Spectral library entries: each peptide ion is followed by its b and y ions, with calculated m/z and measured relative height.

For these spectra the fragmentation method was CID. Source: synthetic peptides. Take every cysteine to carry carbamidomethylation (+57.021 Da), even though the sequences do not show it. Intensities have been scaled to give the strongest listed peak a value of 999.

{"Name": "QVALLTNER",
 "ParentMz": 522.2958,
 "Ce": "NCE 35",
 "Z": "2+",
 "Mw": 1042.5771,
 "mz": [175.119,228.134,299.171,408.732,412.255,418.204,632.336,745.420,816.457],
 "intensity": [100,150,50,50,100,300,999,150,400],
 "ion": ["y(1)","b(2)","b(3)","y(7)^2+","b(4)","y(3)","y(5)","y(6)","y(7)"]}

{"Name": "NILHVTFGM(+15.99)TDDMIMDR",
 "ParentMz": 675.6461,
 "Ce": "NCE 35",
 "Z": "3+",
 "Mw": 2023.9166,
 "mz": [211.097,228.134,239.642,289.176,290.146,333.159,339.700,341.218,390.673,413.235,421.186,441.745,448.186,478.277,498.710,515.263,534.270,565.787,572.228,577.346,600.738,623.300,665.311,678.393,680.814,724.796,746.334,774.331,780.338,802.876,825.462,842.860,868.396,882.483,895.365,899.402,925.910,955.944,996.412,1029.519,1200.469,1245.593],
 "intensity": [24,95,24,24,119,24,48,48,24,83,797,36,24,59,166,166,678,143,143,202,166,488,464,36,36,71,476,95,571,820,440,71,238,190,369,999,202,59,250,131,24,24],
 "ion": ["y(3)^2+","b(2)","b(4)^2+","b(5)^2+","y(2)","y(5)^2+","b(6)^2+","b(3)","y(6)^2+","b(7)^2+","y(3)","b(8)^2+","y(7)^2+","b(4)","y(8)^2+","b(9)^2+","y(4)","b(10)^2+","y(9)^2+","b(5)","y(10)^2+","b(11)^2+","y(5)","b(6)","b(12)^2+","y(12)^2+","b(13)^2+","y(13)^2+","y(6)","b(14)^2+","b(7)","y(14)^2+","b(15)^2+","b(8)","y(7)","y(15)^2+","b(16)^2+","y(16)^2+","y(8)","b(9)","y(10)","b(11)"]}

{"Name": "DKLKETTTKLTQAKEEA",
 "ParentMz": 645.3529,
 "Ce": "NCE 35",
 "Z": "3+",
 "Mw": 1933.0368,
 "mz": [219.098,243.158,244.129,338.169,348.140,357.213,358.203,388.693,408.727,445.235,459.251,476.235,485.308,509.282,523.298,547.272,559.806,579.840,610.330,614.351,630.364,660.854,675.331,694.393,715.398,725.375,729.912,776.378,789.423,793.959,816.446,845.965,858.481,889.463,910.012,917.494,923.002,1017.557,1045.589],
 "intensity": [16,32,111,16,48,143,48,16,16,48,63,127,111,111,286,222,143,286,999,333,428,174,143,127,79,381,286,524,587,365,127,476,365,286,32,190,79,48,79],
 "ion": ["y(2)","b(4)^2+","b(2)","y(6)^2+","y(3)","b(3)","b(6)^2+","y(7)^2+","b(7)^2+","y(8)^2+","b(8)^2+","y(4)","b(4)","y(9)^2+","b(9)^2+","y(5)","y(10)^2+","b(10)^2+","y(11)^2+","b(5)","b(11)^2+","y(12)^2+","y(6)","b(12)^2+","b(6)","y(13)^2+","b(13)^2+","y(7)","y(14)^2+","b(14)^2+","b(7)","y(15)^2+","b(15)^2+","y(8)","y(16)^2+","b(8)","b(16)^2+","y(9)","b(9)"]}

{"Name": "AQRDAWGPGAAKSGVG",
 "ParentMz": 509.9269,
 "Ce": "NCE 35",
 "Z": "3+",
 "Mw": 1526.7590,
 "mz": [200.103,319.161,356.204,364.677,372.206,393.188,400.717,441.714,447.256,470.225,471.231,493.756,518.293,529.275,541.262,542.268,586.788,589.330,605.310,646.352,648.826,664.839,677.337,726.871,728.347,728.868,743.405,785.369,800.426,882.422],
 "intensity": [10,30,40,70,999,200,390,130,110,180,80,70,230,40,100,70,20,140,60,210,40,100,160,260,380,150,170,529,60,80],
 "ion": ["b(2)","y(4)","b(3)","b(6)^2+","y(9)^2+","b(7)^2+","y(10)^2+","b(8)^2+","y(5)","b(9)^2+","b(4)","y(11)^2+","y(6)","y(12)^2+","b(11)^2+","b(5)","y(13)^2+","y(7)","b(12)^2+","y(8)","b(13)^2+","y(14)^2+","b(14)^2+","b(15)^2+","b(6)","y(15)^2+","y(9)","b(7)","y(10)","b(8)"]}

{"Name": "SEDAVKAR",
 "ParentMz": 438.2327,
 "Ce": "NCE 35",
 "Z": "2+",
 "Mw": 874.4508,
 "mz": [175.119,217.082,237.163,246.156,272.682,315.658,330.195,332.109,351.177,374.251,394.717,403.146,473.319,502.214,544.357,659.383],
 "intensity": [40,260,20,180,70,20,999,250,10,450,170,170,350,50,310,629],
 "ion": ["y(1)","b(2)","y(4)^2+","y(2)","y(5)^2+","b(6)^2+","y(6)^2+","b(3)","b(7)^2+","y(3)","y(7)^2+","b(4)","y(4)","b(5)","y(5)","y(6)"]}

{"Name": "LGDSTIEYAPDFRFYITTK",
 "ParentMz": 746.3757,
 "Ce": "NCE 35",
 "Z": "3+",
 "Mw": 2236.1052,
 "mz": [286.140,373.172,474.219,538.300,587.304,595.814,625.356,644.340,679.859,716.346,733.352,761.390,825.912,879.409,882.454,932.978,950.447,976.494,1034.007,1046.007,1062.518,1075.594,1162.526],
 "intensity": [50,30,50,619,70,10,30,290,160,80,10,380,999,40,669,330,80,200,240,10,220,20,100],
 "ion": ["b(3)","b(4)","b(5)","y(8)^2+","b(6)","y(9)^2+","y(5)","y(10)^2+","y(11)^2+","b(7)","b(13)^2+","y(12)^2+","y(13)^2+","b(8)","y(14)^2+","y(15)^2+","b(9)","y(16)^2+","y(17)^2+","b(18)^2+","y(18)^2+","y(8)","b(11)"]}

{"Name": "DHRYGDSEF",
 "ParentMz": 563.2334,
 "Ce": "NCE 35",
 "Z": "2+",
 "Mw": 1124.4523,
 "mz": [166.086,253.093,295.129,372.657,382.161,409.194,416.173,480.694,497.188,505.720,554.209,572.258,629.279,717.273,744.306,831.338,873.374,960.381],
 "intensity": [30,130,20,70,30,120,100,879,20,320,999,20,70,90,160,50,190,120],
 "ion": ["y(1)","b(2)","y(2)","b(6)^2+","y(3)","b(3)","b(7)^2+","b(8)^2+","y(4)","y(8)^2+","y(5)","b(4)","b(5)","y(6)","b(6)","b(7)","y(7)","b(8)"]}